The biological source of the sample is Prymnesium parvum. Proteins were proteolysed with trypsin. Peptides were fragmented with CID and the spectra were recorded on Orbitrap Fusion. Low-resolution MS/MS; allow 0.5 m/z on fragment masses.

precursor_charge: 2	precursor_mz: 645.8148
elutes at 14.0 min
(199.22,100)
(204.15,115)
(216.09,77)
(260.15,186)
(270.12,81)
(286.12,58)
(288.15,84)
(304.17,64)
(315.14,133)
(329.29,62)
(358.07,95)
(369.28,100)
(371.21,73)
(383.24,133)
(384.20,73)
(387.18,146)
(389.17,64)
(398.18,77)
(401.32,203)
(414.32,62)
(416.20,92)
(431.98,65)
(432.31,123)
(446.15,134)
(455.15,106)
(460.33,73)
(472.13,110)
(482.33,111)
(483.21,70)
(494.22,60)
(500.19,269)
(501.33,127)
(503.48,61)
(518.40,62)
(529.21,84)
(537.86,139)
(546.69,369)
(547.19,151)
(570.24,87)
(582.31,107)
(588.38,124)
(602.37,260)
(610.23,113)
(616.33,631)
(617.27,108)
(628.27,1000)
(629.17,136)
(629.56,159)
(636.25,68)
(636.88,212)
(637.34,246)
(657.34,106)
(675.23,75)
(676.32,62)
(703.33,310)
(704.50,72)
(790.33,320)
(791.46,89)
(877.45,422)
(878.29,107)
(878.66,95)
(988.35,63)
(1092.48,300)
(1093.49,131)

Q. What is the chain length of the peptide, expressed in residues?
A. Residues: 13.

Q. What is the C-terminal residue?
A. Arginine (R)

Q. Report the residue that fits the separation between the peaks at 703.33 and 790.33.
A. The gap equals 87.00 and corresponds to serine (S), which has a residue mass of 87.03.

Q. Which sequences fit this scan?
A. VVSQSSSPSGAER (prob. 0.99)

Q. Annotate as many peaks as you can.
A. 616.33 -> y6; 877.45 -> y9; 546.69 -> y11++; 790.33 -> y8; 703.33 -> y7; 1092.48 -> y11; 636.88 -> parent-H2O++; 1093.49 -> y11 13C; 501.33 -> b5; 588.38 -> b6; 432.31 -> y4; 617.27 -> y6 13C; 878.29 -> y9 13C; 657.34 -> b7-H2O; 199.22 -> b2; 791.46 -> y8 13C; 570.24 -> b6-H2O; 675.23 -> b7; 704.50 -> y7 13C; 304.17 -> y2; 503.48 -> y10++

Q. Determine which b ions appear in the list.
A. b2, b5, b6 and b7.

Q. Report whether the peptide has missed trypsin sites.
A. None were missed.

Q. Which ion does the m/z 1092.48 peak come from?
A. m/z 1092.48 represents y11, namely the last 11 residues (SQSSSPSGAER), charge 1+.

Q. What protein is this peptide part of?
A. Nucleoside diphosphate kinase, mitochondrial (AB1Y20_022949, A0AB34JCN9), residues 31 to 43.